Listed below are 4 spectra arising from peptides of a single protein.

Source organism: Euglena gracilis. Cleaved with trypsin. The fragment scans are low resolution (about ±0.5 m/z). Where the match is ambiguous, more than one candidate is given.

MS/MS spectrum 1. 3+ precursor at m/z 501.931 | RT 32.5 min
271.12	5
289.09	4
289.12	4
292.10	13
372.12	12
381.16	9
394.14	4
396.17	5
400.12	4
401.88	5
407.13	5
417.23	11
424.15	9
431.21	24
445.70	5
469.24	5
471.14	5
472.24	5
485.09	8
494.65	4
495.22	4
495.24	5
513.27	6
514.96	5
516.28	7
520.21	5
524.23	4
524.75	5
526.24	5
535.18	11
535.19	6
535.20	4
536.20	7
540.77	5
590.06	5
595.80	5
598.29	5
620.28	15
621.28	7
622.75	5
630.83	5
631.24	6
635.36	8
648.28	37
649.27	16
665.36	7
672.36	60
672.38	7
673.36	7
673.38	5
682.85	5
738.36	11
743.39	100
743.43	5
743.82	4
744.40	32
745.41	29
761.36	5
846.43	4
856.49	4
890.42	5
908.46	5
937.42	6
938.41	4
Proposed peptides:
  YQDQIIAGLAQQR - 0.99
Peaks accounted for: 292.10 = b2, 372.12 = y7++ or b6-H2O++, 381.16 = b6++, 407.13 = b3, 431.21 = y3, 535.18 = b4, 620.28 = a5, 631.24 = b5-NH3, 648.28 = b5, 649.27 = b5 iso1, 672.36 = y6, 743.39 = y7, 761.36 = b6, 856.49 = y8

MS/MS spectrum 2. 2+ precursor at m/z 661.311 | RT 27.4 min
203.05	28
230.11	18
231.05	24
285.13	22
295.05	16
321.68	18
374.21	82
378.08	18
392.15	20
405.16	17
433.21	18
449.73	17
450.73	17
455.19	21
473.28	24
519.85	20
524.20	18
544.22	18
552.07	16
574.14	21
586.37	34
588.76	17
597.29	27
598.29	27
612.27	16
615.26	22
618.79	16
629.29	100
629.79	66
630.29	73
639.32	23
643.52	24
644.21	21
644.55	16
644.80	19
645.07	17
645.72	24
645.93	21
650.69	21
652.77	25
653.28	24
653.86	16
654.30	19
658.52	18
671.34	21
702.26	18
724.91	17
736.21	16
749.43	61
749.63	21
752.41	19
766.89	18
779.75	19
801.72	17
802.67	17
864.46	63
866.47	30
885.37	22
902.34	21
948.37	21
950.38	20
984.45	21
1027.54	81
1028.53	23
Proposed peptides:
  M[Oxidation]M[Oxidation]YDYLVVQK - 0.99
Peaks accounted for: 295.05 = b2, 374.21 = y3, 473.28 = y4, 586.37 = y5, 736.21 = b5, 749.43 = y6, 864.46 = y7, 948.37 = b7, 1027.54 = y8, 1028.53 = y8 iso1

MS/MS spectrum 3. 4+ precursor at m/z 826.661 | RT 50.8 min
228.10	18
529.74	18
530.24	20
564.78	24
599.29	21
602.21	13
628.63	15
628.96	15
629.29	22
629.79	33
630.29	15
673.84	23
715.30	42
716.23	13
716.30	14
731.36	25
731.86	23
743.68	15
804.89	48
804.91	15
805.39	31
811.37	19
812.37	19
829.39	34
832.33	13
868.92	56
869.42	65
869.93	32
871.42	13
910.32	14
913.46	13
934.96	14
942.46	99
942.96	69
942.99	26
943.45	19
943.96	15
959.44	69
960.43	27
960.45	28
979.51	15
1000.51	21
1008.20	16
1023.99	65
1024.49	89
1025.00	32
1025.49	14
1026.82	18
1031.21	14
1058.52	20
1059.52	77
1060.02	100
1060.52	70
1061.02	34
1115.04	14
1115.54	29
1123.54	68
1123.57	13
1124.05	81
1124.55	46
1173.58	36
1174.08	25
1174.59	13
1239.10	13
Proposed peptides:
  IIGDNSDLMVQAYFQFDAFKSGGVTSSHLR - 0.99
Peaks accounted for: 564.78 = y11++, 599.29 = y5, 628.96 = y17+++, 673.84 = y13++, 715.30 = b7, 716.23 = b7 iso1, 731.36 = y14++, 804.89 = y15++, 811.37 = b8-NH3, 869.42 = y16++, 913.46 = y9, 942.46 = y17++, 959.44 = b9, 960.43 = b9 iso1, 979.51 = b17++, 1000.51 = y10, 1024.49 = y18++, 1026.82 = y28+++, 1058.52 = b10, 1060.02 = y19++, 1124.05 = y20++, 1173.58 = y21++, 1239.10 = y22++

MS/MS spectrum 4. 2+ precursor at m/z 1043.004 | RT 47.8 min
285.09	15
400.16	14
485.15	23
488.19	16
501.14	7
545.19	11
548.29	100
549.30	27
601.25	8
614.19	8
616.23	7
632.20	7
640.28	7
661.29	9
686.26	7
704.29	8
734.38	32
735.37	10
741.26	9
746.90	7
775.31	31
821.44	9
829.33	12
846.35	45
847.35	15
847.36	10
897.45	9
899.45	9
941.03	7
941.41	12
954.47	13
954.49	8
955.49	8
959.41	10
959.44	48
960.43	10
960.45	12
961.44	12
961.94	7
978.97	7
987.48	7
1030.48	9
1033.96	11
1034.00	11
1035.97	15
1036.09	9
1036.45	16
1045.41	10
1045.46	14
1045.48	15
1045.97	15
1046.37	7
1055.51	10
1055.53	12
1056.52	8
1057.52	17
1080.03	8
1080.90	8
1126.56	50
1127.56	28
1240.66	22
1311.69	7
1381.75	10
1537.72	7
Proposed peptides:
  MVQESEAAIATGYWPLYR - 0.99
Peaks accounted for: 488.19 = b4, 548.29 = y4, 549.30 = y4 iso1, 686.26 = b6-H2O, 704.29 = b6, 734.38 = y5, 735.37 = y5 iso1, 746.90 = y13-H2O++, 775.31 = b7, 829.33 = b8-NH3, 846.35 = b8, 847.35 = b8 iso1, 897.45 = y6, 941.41 = b9-H2O, 954.47 = y7, 959.44 = b9, 960.43 = b9 iso1, 1030.48 = b10, 1034.00 = p-H2O++, 1055.53 = y8, 1056.52 = y8 iso1, 1126.56 = y9, 1127.56 = y9 iso1, 1381.75 = y12, 1537.72 = b14

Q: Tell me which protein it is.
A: Pyruvate dehydrogenase [NADP(+)], mitochondrial (PNO, Q94IN5).